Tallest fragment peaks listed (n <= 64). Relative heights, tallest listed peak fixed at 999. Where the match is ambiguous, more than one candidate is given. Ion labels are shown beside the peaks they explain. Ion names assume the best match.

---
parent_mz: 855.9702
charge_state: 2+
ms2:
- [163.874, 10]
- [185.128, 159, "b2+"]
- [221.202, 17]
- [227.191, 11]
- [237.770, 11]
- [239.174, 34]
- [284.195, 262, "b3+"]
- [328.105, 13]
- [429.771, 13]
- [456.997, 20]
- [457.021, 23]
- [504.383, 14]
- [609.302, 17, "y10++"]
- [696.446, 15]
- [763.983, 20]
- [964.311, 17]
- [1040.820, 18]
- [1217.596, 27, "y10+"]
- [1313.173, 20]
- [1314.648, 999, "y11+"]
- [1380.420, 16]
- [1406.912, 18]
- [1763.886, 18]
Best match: ALVLPPTEDVETWLK, probability 0.90
Monoisotopic mass: 1709.9240 Da | Error: +1.1 ppm | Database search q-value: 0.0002 | Precursor neutral mass: 1709.926 Da

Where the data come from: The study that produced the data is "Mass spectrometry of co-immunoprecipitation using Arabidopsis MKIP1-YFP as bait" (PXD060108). Material from Arabidopsis thaliana was analysed. Recorded for this sample: strain: Col-0; extract: anti-YFP co-immunoprecipitate. Digested with trypsin. Acquisition was done on Q Exactive. The peak lists were processed by MaxQuant, which moves fragments of known charge to their 1+ m/z.